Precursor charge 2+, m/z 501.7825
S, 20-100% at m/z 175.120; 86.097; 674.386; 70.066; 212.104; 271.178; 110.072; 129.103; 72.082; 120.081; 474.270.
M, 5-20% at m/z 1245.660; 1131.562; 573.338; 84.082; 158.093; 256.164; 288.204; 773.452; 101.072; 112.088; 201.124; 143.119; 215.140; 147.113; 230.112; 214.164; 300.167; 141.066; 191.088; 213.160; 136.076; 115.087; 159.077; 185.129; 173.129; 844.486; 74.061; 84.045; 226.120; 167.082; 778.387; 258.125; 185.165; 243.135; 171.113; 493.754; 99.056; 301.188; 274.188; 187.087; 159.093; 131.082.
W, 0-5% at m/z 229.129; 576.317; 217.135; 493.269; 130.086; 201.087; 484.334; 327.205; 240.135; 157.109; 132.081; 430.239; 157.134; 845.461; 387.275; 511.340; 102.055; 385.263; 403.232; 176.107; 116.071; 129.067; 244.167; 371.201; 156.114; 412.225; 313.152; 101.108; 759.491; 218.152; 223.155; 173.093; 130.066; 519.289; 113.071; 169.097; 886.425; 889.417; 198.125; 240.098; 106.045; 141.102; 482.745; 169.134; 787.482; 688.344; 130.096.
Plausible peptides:
  GTAVTVALDR	98%
Modified residues: none | Chemical formula: C42H75N13O15 | Monoisotopic mass: 1001.5506 Da | Share of listed intensity explained: 48% | Bonds covered: 7 of 9 | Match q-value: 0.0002 | Taxon: Streptomyces rimosus | Observed mass: 1001.550 Da | Order not fixed by the main ion series: G1-T2, L8-D9
Fragment annotation:
y1 +R: 175.120
y3 +LD: 403.232
y4 +A: 474.270
y5 +V: 573.338
y6 +T: 674.386
y7 +V: 773.452
y8 +A: 844.486
b2 +GT: 159.077
b3 +A: 230.112
y1-H2O: 157.109
y1-NH3: 158.093
b2-H2O: 141.066
b3-H2O: 212.104
b5-H2O: 412.225
a2: 131.082
p-NH3++: 493.269
AV-CO internal: 143.119
AL-CO internal: 157.134
AV internal: 171.113
TA internal: 173.093
VT-CO internal: 173.129
AL internal: 185.129
VT internal: 201.124
Imm-V: 72.082
Imm-T: 74.061
Imm-L/I: 86.097
Imm-R-NH3: 112.088

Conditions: Material from Streptomyces rimosus subsp. rimosus was analysed. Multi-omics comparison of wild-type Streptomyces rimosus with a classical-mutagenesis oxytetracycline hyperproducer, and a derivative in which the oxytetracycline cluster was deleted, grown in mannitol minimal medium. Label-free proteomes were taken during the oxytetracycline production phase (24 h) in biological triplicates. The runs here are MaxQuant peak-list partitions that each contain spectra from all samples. Protease: trypsin. The instrument was Q Exactive HF. Where isotope peaks gave a fragment's charge, it was converted to its singly charged m/z.